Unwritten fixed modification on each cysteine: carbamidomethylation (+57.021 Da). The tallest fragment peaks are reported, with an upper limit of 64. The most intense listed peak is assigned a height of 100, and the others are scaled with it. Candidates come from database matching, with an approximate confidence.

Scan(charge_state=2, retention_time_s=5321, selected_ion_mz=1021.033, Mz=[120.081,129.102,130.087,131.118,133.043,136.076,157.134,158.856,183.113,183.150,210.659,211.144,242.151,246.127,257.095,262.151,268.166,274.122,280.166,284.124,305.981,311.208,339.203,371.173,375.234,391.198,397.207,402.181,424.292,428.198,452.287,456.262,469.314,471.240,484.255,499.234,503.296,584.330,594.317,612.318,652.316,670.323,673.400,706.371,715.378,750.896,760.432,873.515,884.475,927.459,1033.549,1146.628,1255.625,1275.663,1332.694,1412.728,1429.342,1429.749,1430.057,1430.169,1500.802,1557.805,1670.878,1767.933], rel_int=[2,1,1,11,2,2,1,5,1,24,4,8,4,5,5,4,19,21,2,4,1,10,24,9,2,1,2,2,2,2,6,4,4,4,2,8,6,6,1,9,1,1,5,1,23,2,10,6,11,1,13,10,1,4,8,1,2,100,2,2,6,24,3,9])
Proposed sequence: LCPIGAPGELCLSGIQISR
Conf.: very strong, 99%
Alternative assignments: none
PTMs: only the fixed ones; Elemental formula: C87H149N25O27S2; Bonds covered: 15 of 18; Protein: Synthetase (CD630_14030, Q18BS4); Position in protein: 563-581; Species: Clostridioides difficile; Observed mass: 2040.051 Da
Peaks accounted for: 262.15 -> y2, 375.23 -> y3, 503.30 -> y4, 673.40 -> y6, 760.43 -> y7, 873.52 -> y8, 1033.55 -> y9, 1146.63 -> y10, 1275.66 -> y11, 1332.69 -> y12, 1429.75 -> y13, 715.38 -> y13++, 750.90 -> y14++, 1557.81 -> y15, 1670.88 -> y16, 1767.93 -> y17, 884.48 -> y17++, 274.12 -> b2, 371.17 -> b3, 484.26 -> b4, 612.32 -> b6, 1412.73 -> y13-NH3, 706.37 -> y13-H2O++, 246.13 -> a2, 456.26 -> a4, 183.15 -> internal-PI-CO, 211.14 -> internal-PI, 242.15 -> internal-IQ, 268.17 -> internal-PIG, 284.12 -> internal-PGE, 339.20 -> internal-PIGA, 397.21 -> internal-PGEL, 428.20 -> internal-CPIG, 670.32 -> internal-PGELCL, 133.04 -> immonium C(cam)

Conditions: Sample: Clostridioides difficile 630. Experimental condition: strain: 630; material: spores; extract: total spore proteins, urea 8 M. Digestion: trypsin. Data were collected with HCD fragmentation on Q Exactive HF.